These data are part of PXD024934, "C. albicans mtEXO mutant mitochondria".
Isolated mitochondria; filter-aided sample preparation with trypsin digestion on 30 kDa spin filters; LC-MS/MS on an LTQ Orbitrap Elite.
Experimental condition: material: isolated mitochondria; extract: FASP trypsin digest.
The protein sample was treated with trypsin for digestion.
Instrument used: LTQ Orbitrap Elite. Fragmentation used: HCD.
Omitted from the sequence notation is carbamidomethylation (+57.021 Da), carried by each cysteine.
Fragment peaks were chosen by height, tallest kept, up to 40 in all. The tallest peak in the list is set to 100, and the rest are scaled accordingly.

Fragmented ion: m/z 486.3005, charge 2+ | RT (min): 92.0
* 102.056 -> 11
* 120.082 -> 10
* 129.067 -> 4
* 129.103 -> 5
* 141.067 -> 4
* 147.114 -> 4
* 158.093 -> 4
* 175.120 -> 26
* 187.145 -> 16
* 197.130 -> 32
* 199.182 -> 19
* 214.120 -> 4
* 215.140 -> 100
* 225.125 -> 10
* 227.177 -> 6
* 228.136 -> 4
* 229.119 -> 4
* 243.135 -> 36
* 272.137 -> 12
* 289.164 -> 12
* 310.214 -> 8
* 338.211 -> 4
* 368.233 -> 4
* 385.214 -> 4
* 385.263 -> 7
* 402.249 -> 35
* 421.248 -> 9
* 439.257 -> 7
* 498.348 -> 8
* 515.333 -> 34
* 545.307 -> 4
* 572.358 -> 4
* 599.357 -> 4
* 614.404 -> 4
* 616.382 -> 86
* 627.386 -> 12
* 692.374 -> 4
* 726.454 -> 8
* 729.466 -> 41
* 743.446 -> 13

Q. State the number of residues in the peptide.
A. Its length is 8 residues.

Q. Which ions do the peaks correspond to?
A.
y1 175.120
y2 289.164
y3 402.249
y4 515.333
y5 616.382
y6 729.466
b2 243.135
y1-NH3 158.093
y2-NH3 272.137
y5-NH3 599.357
b2-H2O 225.125
b3-H2O 338.211
b4-H2O 439.257
a1 102.056
a2 215.140
internal-LI-CO 199.182
internal-LI 227.177
internal-LN 228.136

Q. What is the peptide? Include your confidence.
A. ELITLLNR
Confidence: secure, 99%